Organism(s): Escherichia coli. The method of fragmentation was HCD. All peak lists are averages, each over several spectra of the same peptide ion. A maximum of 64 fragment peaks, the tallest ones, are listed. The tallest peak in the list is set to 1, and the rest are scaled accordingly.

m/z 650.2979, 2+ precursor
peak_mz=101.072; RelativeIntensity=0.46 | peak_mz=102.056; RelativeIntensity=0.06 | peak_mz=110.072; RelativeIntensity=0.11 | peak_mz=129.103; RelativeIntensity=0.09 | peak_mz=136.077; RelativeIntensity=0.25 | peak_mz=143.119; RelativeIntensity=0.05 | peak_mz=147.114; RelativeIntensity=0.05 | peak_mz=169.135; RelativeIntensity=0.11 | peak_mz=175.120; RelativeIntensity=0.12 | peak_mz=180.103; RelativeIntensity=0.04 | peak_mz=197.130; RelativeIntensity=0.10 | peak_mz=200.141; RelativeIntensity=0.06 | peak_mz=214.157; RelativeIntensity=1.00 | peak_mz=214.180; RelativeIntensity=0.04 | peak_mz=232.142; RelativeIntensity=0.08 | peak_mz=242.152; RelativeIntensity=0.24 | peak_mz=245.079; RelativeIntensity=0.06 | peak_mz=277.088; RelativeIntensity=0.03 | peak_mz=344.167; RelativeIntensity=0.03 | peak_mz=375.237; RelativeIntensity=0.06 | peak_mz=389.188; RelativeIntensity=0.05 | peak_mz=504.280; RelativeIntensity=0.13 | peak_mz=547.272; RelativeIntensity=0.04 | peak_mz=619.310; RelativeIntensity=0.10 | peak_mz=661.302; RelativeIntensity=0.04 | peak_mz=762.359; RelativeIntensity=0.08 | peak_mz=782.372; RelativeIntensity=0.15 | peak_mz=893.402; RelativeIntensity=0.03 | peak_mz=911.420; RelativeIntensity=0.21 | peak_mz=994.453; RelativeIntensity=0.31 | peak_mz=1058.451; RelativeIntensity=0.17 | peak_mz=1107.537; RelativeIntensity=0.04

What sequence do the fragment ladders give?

The neutral mass is 1298.581 Da for the 2+ precursor at m/z 650.2979.

The y-ion series, read from the C-terminus, with a start of 19.018 (water plus a proton):
y1 175.120: +156.102 = R
y3 375.237: +200.117 = tentatively L/I + S, or T + V, order unknown
y4 504.280: +129.043 = E
y5 619.310: +115.030 = D
y6 782.372: +163.062 = Y
y7 911.420: +129.048 = E
y8 1058.451: +147.031 = M(+15.99)
Subtracting the last y ion from MH+: 241.14 = tentatively L/I + Q, order unknown

b ladder (N-terminus first), start = proton (1.007):
b2 242.152: +241.145 = tentatively L/I + Q, order unknown
b3 389.188: +147.036 = M(+15.99)

What the steps support is (241.145 Da)M[+15.9949]EYDE(200.117 Da)R; they leave the rest open.

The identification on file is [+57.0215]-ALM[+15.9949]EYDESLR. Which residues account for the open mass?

241.145: [+57.0215]-AL, 241.143 by calculation
200.117: SL, 200.116 by calculation
The whole peptide comes to 1298.581 Da, against 1298.581 measured.

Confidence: confident
Marked peaks:
m/z 101.072: a_1+
m/z 102.056: imm. E
m/z 136.077: imm. Y
m/z 175.120: y_1+
m/z 214.157: a_2+
m/z 242.152: b_2+
m/z 245.079: internal DE
m/z 277.088: internal M[+15.9949]E
m/z 375.237: y_3+
m/z 389.188: b_3+
m/z 504.280: y_4+
m/z 619.310: y_5+
m/z 782.372: y_6+
m/z 893.402: y_7-H2O+
m/z 911.420: y_7+
m/z 994.453: y_8-CH4SO+
m/z 1058.451: y_8+
m/z 1107.537: y_9-CH4SO+